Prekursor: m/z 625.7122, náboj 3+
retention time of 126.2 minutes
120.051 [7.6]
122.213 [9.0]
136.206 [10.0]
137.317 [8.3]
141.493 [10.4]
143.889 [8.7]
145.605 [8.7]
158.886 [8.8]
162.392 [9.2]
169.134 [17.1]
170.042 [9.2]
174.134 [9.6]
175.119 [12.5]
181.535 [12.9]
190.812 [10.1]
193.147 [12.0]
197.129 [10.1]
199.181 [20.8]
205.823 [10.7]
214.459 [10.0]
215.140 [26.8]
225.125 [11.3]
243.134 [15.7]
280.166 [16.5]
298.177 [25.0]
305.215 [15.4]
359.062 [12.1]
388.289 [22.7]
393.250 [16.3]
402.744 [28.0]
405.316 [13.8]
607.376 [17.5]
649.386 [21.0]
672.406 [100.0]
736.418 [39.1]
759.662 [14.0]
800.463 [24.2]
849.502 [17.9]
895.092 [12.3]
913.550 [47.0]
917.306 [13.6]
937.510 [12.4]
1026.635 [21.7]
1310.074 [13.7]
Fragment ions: 175.119 y1, 672.406 y6, 800.463 y7, 913.550 y8, 1026.635 y9, 607.376 b3, 736.418 b4, 849.502 b5, 280.166 PVT-H2O internal, 298.177 PVT internal, 649.386 SK[+304.2071]E internal, 305.215 cleaved tag
Candidates, best first:
1. SSK[+304.2071]ELLLQPVTISR, probability 99%
Modified residues: a TMTpro tag on K3 | Elemental formula: C77[13C]7H148N20[15N]2O25 | Calculated monoisotopic mass: 1874.1162 Da | Intensity explained: 46% | Bonds covered: 7 of 13 | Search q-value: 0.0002 | Taxon: Mus musculus | Precursor neutral mass: 1874.115 Da | Order taken from the database: S1-K3, P9-S13

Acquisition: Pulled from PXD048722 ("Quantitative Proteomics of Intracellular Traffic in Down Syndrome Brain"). organism=Mus musculus. Cortex synaptic (Triton-insoluble) fraction; urea/thiourea extraction, barocycler trypsin digestion, TMTpro 16plex labelling, high-pH reversed-phase fractionation with concatenation; nanoLC C18 on Orbitrap Eclipse with FAIMS (CV -45/-60/-75), HCD MS2. Sample conditions: strain: Ts65Dn x B6C3F1 offspring; material: cerebral cortex synaptic fraction; extract: Triton-insoluble synaptic fraction. Digest: trypsin.